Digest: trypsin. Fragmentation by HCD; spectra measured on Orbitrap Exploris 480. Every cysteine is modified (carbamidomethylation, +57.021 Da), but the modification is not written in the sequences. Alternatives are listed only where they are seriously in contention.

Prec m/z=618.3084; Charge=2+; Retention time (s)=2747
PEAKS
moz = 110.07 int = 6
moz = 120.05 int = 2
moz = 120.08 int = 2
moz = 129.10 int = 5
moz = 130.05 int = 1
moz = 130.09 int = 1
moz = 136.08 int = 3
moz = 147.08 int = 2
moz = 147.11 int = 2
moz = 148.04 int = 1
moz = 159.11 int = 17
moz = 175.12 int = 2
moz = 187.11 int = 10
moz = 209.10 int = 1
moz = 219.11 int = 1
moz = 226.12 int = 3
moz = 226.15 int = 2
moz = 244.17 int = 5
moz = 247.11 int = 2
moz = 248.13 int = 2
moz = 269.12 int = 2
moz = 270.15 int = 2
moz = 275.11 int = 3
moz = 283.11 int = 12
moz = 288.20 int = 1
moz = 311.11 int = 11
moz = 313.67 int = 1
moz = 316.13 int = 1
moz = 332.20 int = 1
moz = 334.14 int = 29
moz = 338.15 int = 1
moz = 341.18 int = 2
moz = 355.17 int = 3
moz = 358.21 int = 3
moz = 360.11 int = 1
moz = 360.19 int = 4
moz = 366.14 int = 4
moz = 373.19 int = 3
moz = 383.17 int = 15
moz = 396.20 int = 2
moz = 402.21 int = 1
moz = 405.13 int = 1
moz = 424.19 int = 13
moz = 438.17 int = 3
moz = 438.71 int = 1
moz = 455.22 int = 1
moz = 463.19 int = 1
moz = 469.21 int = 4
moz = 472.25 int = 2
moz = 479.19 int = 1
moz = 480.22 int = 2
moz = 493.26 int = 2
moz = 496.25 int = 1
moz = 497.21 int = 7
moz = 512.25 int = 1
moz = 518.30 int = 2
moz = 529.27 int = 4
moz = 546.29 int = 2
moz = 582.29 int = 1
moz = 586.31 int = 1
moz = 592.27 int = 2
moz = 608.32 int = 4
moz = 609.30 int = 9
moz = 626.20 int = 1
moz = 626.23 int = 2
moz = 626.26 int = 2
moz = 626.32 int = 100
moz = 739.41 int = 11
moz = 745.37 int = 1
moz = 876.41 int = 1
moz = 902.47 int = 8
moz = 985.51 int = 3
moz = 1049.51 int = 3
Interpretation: SVM(+15.99)YIPGNNPK (secure)
PTMs: oxidation on M3 | Elemental formula: C54H86N14O17S | Precursor mass error: +0.5 ppm | Bond coverage: 9 of 10 | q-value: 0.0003 | Observed mass: 1234.602 Da | Stretches of unproven order: S1-V2
Fragment assignments: 626.32 y6+, 334.14 b3+, 159.11 a2+, 383.17 PGNN internal, 424.19 M(+15.99)YI internal, 283.11 M(+15.99)Y-CO internal, 311.11 M(+15.99)Y internal, 739.41 y7+, 187.11 b2+, 609.30 precursor-H2O++, 902.47 y8+, 497.21 b4+, 244.17 y2+, 129.10 y1-H2O+, 469.21 a4+, 529.27 y5+, 358.21 y3+, 136.08 imm Y, 985.51 y9-CH4SO+, 1049.51 y9+, 147.11 y1+, 269.12 PGN internal, 247.11 VM(+15.99) internal, 472.25 y4+, 270.15 b3-CH4SO+, 341.18 y3-NH3+, 546.29 b5-CH4SO+, 480.22 PGNNP internal, 226.15 y2-H2O+, 316.13 b3-H2O+, 313.67 y6++, 455.22 y4-NH3+, 479.19 b4-H2O+, 586.31 precursor-CH4SO++, 130.09 y1-NH3+, 512.25 y5-NH3+